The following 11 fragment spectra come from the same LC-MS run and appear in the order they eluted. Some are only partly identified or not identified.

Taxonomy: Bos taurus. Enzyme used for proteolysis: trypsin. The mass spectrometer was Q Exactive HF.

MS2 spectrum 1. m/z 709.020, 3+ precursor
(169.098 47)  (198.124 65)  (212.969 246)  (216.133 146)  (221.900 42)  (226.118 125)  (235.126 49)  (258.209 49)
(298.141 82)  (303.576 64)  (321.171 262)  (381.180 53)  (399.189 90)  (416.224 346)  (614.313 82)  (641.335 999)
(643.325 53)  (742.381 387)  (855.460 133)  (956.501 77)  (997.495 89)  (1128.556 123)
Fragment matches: y6 641.335, y7 742.381, y4 416.224, y6++ 321.171, b2 216.133, y8 855.460, PQ internal 226.118, y11 1128.556, PAET internal 399.189, b10 997.495, PAE internal 298.141, b6 614.313, y9 956.501, b2-H2O 198.124, PA internal 169.098
Candidate peptides:
#1 SKPAETPSAQN[+0.9840]GTLTPQPSGR, 90%
PTMs: deamidation on N11 | Calculated mass: 2124.0447 Da | Share of listed intensity explained: 85%

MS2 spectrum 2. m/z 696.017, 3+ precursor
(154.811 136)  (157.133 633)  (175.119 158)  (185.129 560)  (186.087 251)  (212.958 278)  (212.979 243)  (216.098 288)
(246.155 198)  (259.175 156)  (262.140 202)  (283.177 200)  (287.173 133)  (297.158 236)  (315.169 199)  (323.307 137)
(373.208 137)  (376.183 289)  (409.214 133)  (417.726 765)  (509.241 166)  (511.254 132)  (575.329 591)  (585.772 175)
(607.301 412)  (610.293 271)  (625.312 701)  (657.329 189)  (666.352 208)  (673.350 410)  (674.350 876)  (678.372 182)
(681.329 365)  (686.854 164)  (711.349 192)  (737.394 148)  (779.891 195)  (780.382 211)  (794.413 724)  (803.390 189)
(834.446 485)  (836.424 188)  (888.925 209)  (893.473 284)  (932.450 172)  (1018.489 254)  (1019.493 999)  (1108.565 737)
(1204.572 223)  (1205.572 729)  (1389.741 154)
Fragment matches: y7++ 417.726, y7 834.446, y5 666.352, a3 315.169, y2 246.155, y14++ 779.891, y13++ 711.349, y15++ 836.424, y8-NH3 932.450, y1 175.119, y6 737.394, y3 409.214
Candidate peptides:
#1 VDQALHTQTAADPAKEYAR picked at isotope +1, 99%
PTMs: none | Calculated mass: 2084.0287 Da | Share of listed intensity explained: 19%

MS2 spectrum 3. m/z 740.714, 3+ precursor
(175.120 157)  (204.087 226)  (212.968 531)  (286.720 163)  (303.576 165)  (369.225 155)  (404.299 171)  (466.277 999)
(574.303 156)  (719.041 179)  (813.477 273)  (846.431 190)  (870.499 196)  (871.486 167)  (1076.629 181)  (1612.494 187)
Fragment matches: y4 466.277, y7 813.477, y8 870.499, y1 175.120, y3 369.225
Candidate peptides:
#1 KLASQGDSM[+15.9949]SSQLGPIHPPPR picked at isotope +1, 90%
PTMs: oxidation on M9 | Calculated mass: 2218.1165 Da | Share of listed intensity explained: 43%

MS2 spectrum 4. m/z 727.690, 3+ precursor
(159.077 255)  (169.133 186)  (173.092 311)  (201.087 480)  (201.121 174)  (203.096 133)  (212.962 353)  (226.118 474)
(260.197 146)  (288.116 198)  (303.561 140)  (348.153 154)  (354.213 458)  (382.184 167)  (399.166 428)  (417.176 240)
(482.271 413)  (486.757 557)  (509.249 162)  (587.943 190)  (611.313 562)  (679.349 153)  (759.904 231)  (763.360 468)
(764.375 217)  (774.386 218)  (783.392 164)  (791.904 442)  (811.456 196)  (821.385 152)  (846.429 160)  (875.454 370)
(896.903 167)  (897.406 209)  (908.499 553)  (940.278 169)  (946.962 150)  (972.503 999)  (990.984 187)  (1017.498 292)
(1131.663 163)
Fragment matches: y8 972.503, PQKQE internal 611.313, y8++ 486.757, b2 201.087, PQK internal 354.213, y13++ 791.904, PQKQ internal 482.271, y7 875.454, a2 173.092, b17++ 1017.498, b4-H2O 417.176, y7-CH4SO 811.456, y13-NH3++ 783.392, b3 348.153, y11++ 679.349, y2 260.197
Candidate peptides:
#1 EAFSYPQKQEPPEM[+15.9949]ELLK picked at isotope +1, 90%
PTMs: oxidation on M14 | Calculated mass: 2179.0507 Da | Share of listed intensity explained: 50%

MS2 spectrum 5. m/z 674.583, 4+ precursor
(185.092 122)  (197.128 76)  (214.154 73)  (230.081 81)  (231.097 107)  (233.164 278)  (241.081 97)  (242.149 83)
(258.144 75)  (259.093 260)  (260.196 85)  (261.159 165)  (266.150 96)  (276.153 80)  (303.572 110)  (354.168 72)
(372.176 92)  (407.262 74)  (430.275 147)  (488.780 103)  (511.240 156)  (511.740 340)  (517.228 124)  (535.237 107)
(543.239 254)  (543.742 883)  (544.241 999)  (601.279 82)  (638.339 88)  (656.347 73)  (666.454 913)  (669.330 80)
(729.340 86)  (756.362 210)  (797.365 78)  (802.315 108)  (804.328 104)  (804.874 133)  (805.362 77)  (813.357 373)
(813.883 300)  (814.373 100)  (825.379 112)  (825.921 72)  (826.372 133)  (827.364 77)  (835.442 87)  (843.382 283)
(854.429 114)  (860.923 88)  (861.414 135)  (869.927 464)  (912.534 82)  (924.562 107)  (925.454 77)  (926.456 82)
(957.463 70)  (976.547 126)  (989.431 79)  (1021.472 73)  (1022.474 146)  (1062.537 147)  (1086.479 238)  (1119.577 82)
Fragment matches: y15++ 869.927, b7 843.382, y13++ 756.362, y9 1062.537, y15-NH3++ 861.414, y14-NH3++ 804.874, y7 854.429, b7-H2O 825.379, LEE internal 372.176, y15-H2O++ 860.923, b6 729.340, b2 242.149, y16++ 926.456, b5 601.279, y11++ 669.330, y2 276.153, y2-H2O 258.144, a2 214.154
Candidate peptides:
#1 QLTEEQNILNSSFQHAAHQLEEK picked at isotope +1, 90%
PTMs: none | Calculated mass: 2693.3045 Da | Share of listed intensity explained: 22%

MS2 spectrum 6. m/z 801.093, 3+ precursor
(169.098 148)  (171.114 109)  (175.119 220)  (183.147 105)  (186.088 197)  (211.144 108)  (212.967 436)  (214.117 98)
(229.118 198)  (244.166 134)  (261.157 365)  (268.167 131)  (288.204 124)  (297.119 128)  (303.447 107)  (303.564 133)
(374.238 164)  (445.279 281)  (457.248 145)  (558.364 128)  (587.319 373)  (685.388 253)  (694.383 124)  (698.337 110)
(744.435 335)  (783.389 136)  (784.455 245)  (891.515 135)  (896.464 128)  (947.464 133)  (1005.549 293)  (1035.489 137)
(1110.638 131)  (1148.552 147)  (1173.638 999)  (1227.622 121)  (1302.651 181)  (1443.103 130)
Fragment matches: y11 1173.638, y11++ 587.319, y3 261.157, y7 744.435, y9 1005.549, y5 445.279, b6 685.388, b7 784.455, VE internal 229.118, GQ internal 186.088, y4 374.238, PA internal 169.098, b8++ 457.248, y8 891.515, y6 558.364, b8-NH3 896.464, b11 1227.622, LG internal 171.114
Candidate peptides:
#1 TEKQVVVEGQEPANFWLALGGK picked at isotope +1, 99%
PTMs: none | Calculated mass: 2399.2485 Da | Share of listed intensity explained: 61%

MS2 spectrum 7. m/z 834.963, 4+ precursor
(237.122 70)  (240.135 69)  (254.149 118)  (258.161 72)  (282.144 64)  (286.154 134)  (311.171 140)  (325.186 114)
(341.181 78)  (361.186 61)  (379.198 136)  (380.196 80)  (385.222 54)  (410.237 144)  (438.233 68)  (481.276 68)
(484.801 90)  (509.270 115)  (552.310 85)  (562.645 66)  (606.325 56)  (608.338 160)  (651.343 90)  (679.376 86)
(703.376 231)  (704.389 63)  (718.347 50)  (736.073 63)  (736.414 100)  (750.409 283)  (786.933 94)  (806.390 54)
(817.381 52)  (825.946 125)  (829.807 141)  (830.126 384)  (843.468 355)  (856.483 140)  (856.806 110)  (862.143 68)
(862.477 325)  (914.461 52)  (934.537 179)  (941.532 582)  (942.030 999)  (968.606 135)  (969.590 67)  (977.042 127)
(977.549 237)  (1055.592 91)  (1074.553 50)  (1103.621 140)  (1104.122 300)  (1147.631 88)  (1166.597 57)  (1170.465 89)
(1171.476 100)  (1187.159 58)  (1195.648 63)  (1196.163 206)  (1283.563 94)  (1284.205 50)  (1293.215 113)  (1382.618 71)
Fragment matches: y17++ 13C 942.030, y17++ 941.532, y15++ 843.468, y25+++ 13C 862.477, y21++ 13C 1104.122, b9 750.409, y18++ 13C 977.549, a5 410.237, y24+++ 829.807, y21++ 1103.621, PAAA internal 311.171, PPPS internal 379.198, y8 968.606, y18++ 977.042, PGV internal 254.149, b6 509.270, PGVA internal 325.186, y21+++ 13C 736.414, y8++ 484.801, b8 651.343, b4 341.181, b3 240.135, b5 438.233, y25+++ 862.143, a6 481.276, y15+++ 562.645, PPS internal 282.144, y21+++ 736.073, y23++ 1195.648, y23-NH3++ 1187.159, y25-NH3++ 1284.205
Candidate peptides:
#1 AAPTPAAAVPPPSPGVAPVPTGVFTDIPISNIRR picked at isotope +3, 90%
PTMs: none | Calculated mass: 3332.8245 Da | Share of listed intensity explained: 61%

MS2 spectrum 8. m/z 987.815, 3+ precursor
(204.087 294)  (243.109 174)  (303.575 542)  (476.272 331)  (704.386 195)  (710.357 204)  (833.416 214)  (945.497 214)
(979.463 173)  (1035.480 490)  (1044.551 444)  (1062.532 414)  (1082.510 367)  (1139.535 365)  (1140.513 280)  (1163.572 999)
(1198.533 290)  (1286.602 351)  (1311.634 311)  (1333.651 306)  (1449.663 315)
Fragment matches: y10 1163.572, b9 1035.480, y9 1062.532, b23++ 1286.602, y4 476.272, b11 1311.634, b10 1198.533, y7 833.416, y6 704.386, ANG internal 243.109
Candidate peptides:
#1 KSIPDMYAEYLMANGLTTQEEVSEIK picked at isotope +1, 80%
#2 KSIPDMYAEYLMAN[+0.9840]GLTTQEEVSEIK, 10%

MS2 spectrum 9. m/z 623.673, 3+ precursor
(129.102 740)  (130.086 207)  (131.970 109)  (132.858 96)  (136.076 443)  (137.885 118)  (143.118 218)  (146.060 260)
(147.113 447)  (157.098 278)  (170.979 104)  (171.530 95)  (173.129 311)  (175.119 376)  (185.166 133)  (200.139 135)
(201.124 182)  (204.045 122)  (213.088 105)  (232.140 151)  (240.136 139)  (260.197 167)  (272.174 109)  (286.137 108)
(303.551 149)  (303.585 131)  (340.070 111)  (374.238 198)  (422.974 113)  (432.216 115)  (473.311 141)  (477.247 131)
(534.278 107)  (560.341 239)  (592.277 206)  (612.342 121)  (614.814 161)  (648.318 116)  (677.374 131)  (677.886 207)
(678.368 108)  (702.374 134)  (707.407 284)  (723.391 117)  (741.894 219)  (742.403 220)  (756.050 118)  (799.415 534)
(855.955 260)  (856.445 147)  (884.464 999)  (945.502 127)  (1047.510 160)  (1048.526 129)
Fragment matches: a2 129.102, y13++ 799.415, y1 147.113, imm Y 136.076, y6 707.407, b2 157.098, y14++ 855.955, y5 560.341, y12++ 741.894, y1-NH3 130.086, y3 374.238, y2 260.197, b9 1047.510, y4 473.311, y11++ 677.374, GID internal 286.137
Candidate peptides:
#1 VGIDEVRDYLFSVNIK picked at isotope +2, 99%
PTMs: none | Calculated mass: 1865.9887 Da | Share of listed intensity explained: 41%

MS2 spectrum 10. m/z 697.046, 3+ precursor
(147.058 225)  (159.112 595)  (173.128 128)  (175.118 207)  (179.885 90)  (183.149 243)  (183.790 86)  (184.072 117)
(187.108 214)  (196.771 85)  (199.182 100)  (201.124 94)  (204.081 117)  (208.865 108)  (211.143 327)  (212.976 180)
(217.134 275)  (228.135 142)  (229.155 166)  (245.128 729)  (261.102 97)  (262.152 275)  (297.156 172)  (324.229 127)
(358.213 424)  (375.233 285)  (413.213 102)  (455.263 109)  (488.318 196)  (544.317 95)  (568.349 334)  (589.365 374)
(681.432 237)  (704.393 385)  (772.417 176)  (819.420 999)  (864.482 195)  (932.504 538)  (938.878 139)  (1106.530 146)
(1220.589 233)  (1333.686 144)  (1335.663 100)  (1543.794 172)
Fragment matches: y7 819.420, y2-NH3 245.128, a2 159.112, y8 932.504, y3-NH3 358.213, y6 704.393, y5 589.365, PFLPL internal 568.349, LP internal 211.143, y3 375.233, y2 262.152, LP-CO internal 183.149, PFLPLL internal 681.432, y11 1220.589, b2 187.108, y1 175.118, y4 488.318, y14++ 772.417, y14 1543.794, y12 1333.686, LGG internal 228.135, LS-CO internal 173.128, LPL internal 324.229, PFLP internal 455.263, b4-H2O 413.213, b5 544.317, LS internal 201.124
Candidate peptides:
#1 SVPFLPLLGGC[+71.0371]IDDTILSR picked at isotope +2, 99%
PTMs: propionamide on C11 | Calculated mass: 2086.1133 Da | Share of listed intensity explained: 77%

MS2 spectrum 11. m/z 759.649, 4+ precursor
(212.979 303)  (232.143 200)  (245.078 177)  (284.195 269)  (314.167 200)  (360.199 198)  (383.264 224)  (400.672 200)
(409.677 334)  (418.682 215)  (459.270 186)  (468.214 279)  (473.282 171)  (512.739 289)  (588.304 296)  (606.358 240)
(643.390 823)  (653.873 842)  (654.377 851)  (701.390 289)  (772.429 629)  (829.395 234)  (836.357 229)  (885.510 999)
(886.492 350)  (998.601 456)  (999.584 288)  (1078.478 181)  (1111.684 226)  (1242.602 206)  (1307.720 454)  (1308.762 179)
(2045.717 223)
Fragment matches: y8 885.510, y6 643.390, y7 772.429, y9 998.601, GLI internal 284.195, b8-H2O 836.357, y10 1111.684, y3 360.199, b11-NH3 1078.478, y4 473.282
Candidate peptides:
#1 M[+15.9949]ATAFNTTVAALEDELTQLILEGLINAR picked at isotope +1, 90%
PTMs: oxidation on M1 | Calculated mass: 3033.5693 Da | Share of listed intensity explained: 37%